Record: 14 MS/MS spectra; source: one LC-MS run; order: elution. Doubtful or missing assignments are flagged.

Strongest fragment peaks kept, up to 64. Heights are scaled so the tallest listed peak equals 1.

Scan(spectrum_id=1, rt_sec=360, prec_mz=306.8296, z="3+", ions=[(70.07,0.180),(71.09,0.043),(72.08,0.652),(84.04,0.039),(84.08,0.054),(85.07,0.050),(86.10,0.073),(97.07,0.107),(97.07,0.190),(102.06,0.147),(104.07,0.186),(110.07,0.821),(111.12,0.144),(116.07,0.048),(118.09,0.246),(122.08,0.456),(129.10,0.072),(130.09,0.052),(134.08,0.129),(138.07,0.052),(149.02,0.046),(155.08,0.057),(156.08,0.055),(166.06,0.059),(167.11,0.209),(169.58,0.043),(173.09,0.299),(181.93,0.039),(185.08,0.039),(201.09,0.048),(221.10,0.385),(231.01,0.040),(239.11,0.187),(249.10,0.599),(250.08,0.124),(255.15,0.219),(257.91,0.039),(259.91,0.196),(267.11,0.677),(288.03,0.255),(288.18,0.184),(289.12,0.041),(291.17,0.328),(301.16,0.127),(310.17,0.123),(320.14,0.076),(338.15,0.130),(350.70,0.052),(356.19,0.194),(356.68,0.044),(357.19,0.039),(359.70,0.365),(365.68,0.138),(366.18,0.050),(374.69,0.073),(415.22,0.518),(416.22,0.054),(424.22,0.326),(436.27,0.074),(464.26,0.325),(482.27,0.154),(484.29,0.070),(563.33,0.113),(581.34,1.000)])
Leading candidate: unassigned

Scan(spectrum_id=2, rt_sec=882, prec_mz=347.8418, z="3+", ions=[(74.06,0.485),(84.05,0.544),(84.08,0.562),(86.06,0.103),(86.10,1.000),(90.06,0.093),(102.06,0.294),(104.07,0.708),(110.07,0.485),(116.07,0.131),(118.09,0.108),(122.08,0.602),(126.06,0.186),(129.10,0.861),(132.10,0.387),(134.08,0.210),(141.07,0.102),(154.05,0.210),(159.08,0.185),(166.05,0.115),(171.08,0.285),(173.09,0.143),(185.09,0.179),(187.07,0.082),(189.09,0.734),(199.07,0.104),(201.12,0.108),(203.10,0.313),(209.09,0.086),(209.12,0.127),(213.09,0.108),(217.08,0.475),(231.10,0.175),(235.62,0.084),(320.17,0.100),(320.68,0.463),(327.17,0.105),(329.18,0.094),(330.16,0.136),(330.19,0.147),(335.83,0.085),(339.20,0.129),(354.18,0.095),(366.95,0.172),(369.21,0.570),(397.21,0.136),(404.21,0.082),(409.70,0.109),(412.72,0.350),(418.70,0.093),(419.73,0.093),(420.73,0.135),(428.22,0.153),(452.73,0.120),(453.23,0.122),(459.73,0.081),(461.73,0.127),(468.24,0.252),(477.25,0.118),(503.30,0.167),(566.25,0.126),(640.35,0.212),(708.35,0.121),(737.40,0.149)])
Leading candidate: SENAHQRSI - 0.80
Interpreted peaks:
  132.10 y1 +I
  503.30 y4 +QRS
  640.35 y5 +H
  320.68 y5++
  217.08 b2 +SE
  201.12 y2-H2O
  404.21 y7-H2O++
  199.07 b2-H2O
  189.09 a2
  84.05 E-H2O immonium
  86.10 L/I immonium
  102.06 E immonium
  110.07 H immonium

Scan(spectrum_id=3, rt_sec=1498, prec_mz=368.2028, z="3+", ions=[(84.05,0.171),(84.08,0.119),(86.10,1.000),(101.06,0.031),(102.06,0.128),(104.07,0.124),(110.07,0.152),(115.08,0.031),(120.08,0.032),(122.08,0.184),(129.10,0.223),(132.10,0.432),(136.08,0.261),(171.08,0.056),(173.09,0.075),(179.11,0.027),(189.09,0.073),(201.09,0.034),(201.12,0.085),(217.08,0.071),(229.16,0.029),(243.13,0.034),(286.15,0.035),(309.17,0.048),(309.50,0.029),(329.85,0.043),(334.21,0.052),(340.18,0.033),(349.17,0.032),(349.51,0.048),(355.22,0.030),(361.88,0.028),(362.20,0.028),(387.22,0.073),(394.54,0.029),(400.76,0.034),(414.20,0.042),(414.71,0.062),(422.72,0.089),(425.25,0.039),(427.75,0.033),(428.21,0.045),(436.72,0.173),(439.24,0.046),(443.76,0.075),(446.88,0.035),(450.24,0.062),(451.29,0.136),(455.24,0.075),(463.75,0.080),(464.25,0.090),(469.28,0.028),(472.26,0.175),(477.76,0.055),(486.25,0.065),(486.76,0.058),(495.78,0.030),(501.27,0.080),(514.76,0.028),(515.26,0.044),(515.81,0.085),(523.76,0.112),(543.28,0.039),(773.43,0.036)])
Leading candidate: TDITM(ox)KHKL - 0.75
Interpreted peaks:
  132.10 y1 +L
  773.43 y6
  387.22 y6++
  443.76 y7++ +I
  501.27 y8++ +D
  217.08 b2 +TD
  486.25 b8++
  355.22 y6-CH4SO++
  469.28 y8-CH4SO++
  189.09 a2
  362.20 prec-H2O+++
  84.08 K-NH3 immonium
  86.10 L/I immonium
  110.07 H immonium

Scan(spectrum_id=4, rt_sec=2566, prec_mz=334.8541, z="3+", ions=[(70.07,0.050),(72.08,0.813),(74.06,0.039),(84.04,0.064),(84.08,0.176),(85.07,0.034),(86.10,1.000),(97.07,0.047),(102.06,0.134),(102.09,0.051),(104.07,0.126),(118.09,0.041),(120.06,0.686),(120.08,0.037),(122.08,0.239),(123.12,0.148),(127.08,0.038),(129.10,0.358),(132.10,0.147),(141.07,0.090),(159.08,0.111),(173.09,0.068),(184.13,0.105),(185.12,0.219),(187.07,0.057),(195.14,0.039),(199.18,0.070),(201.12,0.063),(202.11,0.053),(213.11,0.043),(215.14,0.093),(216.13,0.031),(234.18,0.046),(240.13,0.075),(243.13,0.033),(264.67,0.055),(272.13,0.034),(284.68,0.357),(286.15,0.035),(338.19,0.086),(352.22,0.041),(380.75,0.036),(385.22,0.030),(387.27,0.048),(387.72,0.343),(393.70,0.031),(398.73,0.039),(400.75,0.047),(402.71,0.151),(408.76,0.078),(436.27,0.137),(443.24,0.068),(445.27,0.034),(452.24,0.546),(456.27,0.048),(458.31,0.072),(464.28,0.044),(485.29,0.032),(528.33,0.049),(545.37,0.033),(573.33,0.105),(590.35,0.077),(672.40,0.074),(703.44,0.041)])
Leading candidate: VEWRGRTV - 0.75
Interpreted peaks:
  118.09 y1 +V
  387.72 y6++
  452.24 y7++ +E
  286.15 b4++
  443.24 b7++ +GRT
  201.12 a2
  72.08 V immonium
  74.06 T immonium
  84.04 E-H2O immonium
  102.06 E immonium

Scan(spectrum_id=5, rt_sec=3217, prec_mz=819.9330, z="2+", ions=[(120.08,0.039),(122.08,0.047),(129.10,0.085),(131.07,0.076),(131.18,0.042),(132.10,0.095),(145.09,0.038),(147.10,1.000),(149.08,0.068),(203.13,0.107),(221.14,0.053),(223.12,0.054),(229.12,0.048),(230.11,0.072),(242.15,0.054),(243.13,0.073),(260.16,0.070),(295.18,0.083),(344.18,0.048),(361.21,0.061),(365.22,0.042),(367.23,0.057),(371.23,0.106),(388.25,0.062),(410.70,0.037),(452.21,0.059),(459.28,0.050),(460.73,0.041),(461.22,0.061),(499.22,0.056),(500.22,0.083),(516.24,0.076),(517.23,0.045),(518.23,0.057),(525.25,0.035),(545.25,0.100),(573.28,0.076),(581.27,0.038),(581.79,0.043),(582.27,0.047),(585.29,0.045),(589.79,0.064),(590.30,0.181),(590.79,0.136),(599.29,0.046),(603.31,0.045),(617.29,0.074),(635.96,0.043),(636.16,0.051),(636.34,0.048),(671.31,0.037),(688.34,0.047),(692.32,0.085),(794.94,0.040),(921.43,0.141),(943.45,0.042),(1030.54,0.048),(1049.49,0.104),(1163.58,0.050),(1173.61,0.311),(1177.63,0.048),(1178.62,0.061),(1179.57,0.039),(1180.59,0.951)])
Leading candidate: unknown

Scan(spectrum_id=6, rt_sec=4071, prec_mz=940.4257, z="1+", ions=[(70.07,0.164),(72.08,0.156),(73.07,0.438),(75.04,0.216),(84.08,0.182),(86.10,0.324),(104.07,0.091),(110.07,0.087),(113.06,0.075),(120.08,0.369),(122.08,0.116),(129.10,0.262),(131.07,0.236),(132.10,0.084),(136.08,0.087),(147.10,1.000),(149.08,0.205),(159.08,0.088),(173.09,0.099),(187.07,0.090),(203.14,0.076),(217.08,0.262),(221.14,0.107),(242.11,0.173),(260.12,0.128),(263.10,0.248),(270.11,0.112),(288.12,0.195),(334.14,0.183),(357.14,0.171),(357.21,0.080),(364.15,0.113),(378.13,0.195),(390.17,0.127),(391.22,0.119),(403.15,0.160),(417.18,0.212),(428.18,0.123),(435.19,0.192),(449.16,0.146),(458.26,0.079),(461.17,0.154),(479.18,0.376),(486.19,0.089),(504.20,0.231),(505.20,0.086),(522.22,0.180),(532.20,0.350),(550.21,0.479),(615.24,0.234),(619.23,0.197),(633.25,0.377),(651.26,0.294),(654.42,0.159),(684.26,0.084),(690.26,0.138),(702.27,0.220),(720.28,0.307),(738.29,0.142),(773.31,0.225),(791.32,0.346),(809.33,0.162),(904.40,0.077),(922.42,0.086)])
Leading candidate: TFGEDTSAL - 0.95
Formula: C40H61N9O17
Calculated monoisotopic mass: 939.4185 Da
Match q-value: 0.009
Interpreted peaks:
  132.10 y1 +L
  203.14 y2 +A
  391.22 y4 +TS
  435.19 b4
  550.21 b5 +D
  651.26 b6 +T
  738.29 b7 +S
  809.33 b8 +A
  417.18 b4-H2O
  532.20 b5-H2O
  633.25 b6-H2O
  720.28 b7-H2O
  791.32 b8-H2O
  522.22 a5
  922.42 prec-H2O
  242.11 int TSA-H2O
  260.12 int TSA
  334.14 int FGE
  403.15 int GEDT
  449.16 int FGED
  86.10 L/I immonium
  120.08 F immonium

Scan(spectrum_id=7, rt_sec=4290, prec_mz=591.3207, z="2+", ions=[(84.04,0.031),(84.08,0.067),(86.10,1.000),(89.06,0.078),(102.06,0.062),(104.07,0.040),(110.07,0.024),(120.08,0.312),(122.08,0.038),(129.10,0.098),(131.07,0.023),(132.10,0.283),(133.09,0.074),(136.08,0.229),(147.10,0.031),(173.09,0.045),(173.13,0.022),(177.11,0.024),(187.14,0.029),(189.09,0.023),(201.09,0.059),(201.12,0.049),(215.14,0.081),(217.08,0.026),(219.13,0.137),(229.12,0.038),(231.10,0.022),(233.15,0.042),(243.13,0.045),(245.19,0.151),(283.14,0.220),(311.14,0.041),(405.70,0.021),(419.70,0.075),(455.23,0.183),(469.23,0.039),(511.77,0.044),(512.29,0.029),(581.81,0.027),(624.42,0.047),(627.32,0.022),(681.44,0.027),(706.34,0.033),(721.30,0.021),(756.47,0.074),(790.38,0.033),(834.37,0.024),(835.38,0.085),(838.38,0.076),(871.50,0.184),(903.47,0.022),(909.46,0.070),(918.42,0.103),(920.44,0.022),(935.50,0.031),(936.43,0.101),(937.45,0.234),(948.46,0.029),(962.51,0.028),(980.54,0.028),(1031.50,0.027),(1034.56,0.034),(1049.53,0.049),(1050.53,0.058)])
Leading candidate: FYDQRQVLL - 0.95
Formula: C55H84N14O15
Calculated monoisotopic mass: 1180.6241 Da
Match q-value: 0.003
Interpreted peaks:
  132.10 y1 +L
  245.19 y2 +L
  756.47 y6
  871.50 y7 +D
  1034.56 y8 +Y
  311.14 b2 +FY
  838.38 b6
  419.70 b6++
  937.45 b7 +V
  469.23 b7++
  1050.53 b8 +L
  283.14 a2
  909.46 a7
  84.04 Q-NH3 immonium
  86.10 L/I immonium
  120.08 F immonium
  136.08 Y immonium

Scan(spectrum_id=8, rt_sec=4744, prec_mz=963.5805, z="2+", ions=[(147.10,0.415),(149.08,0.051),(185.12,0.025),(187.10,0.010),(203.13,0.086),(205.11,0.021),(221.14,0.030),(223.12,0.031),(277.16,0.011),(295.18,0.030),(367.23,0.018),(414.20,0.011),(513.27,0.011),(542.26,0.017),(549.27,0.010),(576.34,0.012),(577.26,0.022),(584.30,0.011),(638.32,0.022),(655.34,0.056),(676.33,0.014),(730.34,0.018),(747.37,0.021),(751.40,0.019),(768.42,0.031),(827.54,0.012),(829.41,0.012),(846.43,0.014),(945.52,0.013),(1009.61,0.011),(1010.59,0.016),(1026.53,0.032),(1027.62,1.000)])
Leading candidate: unidentified

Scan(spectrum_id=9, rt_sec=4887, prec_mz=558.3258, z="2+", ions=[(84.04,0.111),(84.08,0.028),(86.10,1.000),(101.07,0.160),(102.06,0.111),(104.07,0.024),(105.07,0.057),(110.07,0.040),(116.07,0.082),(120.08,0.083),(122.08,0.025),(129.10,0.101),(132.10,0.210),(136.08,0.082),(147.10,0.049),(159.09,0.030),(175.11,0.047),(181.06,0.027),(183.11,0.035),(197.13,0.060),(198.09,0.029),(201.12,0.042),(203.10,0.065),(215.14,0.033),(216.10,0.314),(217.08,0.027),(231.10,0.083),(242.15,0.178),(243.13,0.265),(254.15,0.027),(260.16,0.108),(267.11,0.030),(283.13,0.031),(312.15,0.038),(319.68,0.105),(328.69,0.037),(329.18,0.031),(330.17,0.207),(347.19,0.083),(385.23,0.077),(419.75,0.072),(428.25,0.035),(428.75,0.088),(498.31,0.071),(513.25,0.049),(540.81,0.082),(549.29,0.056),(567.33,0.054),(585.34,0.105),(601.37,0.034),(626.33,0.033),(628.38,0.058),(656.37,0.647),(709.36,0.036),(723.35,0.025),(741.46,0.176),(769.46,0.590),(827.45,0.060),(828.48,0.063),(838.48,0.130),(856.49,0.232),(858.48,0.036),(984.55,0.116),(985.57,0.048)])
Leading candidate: REVLSALSQL - 0.95
Formula: C48H86N14O16
Calculated monoisotopic mass: 1114.6346 Da
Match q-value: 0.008
Interpreted peaks:
  132.10 y1 +L
  260.16 y2 +Q
  347.19 y3 +S
  498.31 b4
  585.34 b5 +S
  656.37 b6 +A
  328.69 b6++
  769.46 b7 +L
  385.23 b7++
  856.49 b8 +S
  428.75 b8++
  984.55 b9 +Q
  242.15 y2-H2O
  243.13 y2-NH3
  329.18 y3-H2O
  330.17 y3-NH3
  567.33 b5-H2O
  319.68 b6-H2O++
  838.48 b8-H2O
  419.75 b8-H2O++
  628.38 a6
  741.46 a7
  183.11 int LS-H2O
  198.09 int SQ-H2O
  201.12 int LS
  216.10 int SQ
  84.04 E-H2O immonium
  86.10 L/I immonium
  101.07 Q immonium
  102.06 E immonium

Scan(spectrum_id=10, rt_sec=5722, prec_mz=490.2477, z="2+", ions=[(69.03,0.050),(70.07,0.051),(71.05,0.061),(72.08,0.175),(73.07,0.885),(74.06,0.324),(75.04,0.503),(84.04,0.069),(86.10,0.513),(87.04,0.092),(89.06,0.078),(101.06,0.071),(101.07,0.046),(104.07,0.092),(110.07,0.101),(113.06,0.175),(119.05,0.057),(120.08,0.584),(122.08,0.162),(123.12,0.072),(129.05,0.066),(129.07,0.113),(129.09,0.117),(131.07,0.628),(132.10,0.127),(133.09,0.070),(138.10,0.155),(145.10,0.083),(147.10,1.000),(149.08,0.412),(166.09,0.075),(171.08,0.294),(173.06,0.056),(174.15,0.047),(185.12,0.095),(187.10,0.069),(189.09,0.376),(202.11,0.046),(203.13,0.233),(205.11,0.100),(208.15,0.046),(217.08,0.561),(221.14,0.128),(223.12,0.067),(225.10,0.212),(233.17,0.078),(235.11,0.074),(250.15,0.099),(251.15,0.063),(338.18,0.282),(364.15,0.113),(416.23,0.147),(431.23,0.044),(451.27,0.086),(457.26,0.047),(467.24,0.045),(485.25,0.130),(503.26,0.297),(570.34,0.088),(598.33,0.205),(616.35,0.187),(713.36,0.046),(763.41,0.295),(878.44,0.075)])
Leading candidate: no peptide assigned

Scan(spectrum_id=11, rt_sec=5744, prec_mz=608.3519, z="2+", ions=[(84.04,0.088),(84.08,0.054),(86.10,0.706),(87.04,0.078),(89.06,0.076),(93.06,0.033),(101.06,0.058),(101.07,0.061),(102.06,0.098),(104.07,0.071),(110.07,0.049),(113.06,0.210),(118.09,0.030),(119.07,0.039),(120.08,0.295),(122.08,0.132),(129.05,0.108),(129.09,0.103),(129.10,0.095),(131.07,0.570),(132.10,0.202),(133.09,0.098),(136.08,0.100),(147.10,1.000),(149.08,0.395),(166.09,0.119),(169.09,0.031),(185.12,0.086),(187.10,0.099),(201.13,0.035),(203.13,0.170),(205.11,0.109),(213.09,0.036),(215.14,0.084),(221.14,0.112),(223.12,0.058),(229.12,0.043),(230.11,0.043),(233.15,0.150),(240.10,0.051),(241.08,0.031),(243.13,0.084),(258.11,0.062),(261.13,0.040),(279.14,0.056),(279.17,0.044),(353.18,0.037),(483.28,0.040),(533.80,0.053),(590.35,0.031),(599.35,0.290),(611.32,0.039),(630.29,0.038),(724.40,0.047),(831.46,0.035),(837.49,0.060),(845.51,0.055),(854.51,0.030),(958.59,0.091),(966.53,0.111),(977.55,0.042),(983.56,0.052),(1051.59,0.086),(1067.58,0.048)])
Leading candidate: QEITRLLETL - 0.90
Formula: C53H94N14O18
Calculated monoisotopic mass: 1214.6871 Da
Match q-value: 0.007
Interpreted peaks:
  132.10 y1 +L
  233.15 y2 +T
  845.51 y7
  958.59 y8 +I
  258.11 b2 +QE
  854.51 b7
  983.56 b8 +E
  215.14 y2-H2O
  240.10 b2-H2O
  241.08 b2-NH3
  353.18 b3-H2O
  611.32 b5-NH3
  724.40 b6-NH3
  837.49 b7-NH3
  966.53 b8-NH3
  483.28 b8-H2O++
  1067.58 b9-NH3
  533.80 b9-H2O++
  101.07 a1
  230.11 a2
  599.35 prec-H2O++
  84.04 E-H2O immonium
  86.10 L/I immonium
  102.06 E immonium

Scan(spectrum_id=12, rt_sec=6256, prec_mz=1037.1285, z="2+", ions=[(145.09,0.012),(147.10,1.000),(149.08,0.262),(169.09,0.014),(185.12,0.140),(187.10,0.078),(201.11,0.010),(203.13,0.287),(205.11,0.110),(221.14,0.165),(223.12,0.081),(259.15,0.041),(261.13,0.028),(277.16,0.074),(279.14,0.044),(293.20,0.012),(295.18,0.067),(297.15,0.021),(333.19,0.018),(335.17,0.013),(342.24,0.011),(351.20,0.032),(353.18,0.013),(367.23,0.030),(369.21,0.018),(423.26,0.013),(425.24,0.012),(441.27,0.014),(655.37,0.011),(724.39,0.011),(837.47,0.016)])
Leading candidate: no peptide assigned

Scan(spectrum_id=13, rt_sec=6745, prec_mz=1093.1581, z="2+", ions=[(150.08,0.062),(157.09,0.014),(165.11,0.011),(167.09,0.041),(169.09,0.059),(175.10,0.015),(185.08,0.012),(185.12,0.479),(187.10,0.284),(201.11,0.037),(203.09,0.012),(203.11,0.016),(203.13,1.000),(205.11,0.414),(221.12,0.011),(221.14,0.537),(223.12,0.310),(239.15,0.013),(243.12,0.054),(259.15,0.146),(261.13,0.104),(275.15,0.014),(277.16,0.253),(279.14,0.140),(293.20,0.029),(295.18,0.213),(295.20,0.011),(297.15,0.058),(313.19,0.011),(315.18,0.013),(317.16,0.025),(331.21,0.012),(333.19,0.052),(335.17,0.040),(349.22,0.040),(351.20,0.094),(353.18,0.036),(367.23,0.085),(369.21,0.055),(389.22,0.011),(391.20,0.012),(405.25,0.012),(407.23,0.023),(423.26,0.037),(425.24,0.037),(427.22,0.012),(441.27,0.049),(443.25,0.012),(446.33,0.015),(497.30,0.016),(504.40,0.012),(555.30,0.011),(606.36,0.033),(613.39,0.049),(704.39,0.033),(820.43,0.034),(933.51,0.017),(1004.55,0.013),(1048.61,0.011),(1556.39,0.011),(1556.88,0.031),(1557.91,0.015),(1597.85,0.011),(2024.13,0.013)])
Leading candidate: none found

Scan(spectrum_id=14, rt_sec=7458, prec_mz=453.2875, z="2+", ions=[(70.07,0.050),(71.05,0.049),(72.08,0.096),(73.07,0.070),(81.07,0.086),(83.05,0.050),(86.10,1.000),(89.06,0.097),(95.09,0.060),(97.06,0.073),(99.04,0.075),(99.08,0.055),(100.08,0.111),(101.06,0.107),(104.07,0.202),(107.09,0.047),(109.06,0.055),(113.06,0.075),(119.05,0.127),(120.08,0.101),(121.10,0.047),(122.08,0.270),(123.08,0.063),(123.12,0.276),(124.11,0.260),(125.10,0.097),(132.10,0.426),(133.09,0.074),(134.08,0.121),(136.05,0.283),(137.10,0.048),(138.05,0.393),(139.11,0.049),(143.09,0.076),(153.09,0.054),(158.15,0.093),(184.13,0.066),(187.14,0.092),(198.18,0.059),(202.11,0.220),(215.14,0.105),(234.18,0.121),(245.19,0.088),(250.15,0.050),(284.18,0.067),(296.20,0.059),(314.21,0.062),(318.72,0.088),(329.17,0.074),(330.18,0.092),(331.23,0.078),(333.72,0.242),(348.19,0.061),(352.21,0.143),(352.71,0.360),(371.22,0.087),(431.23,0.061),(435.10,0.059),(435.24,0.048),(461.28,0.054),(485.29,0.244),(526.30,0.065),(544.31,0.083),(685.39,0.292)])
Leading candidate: unidentified

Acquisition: Organism(s): Homo sapiens. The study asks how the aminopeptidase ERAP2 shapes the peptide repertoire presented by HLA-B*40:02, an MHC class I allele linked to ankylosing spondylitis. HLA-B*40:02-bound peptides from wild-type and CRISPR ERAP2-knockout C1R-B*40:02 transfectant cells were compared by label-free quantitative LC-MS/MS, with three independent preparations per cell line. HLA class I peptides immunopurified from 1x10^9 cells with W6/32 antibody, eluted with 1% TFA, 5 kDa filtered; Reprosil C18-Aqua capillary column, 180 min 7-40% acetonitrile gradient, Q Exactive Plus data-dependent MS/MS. Sample conditions: strain: HMy2.C1R transfected with HLA-B*40:02; material: B lymphoblastoid cells; extract: HLA class I-bound peptides (W6/32 immunoaffinity, acid elution). Which protease was used? None; the peptides were measured undigested. Which fragmentation method? HCD.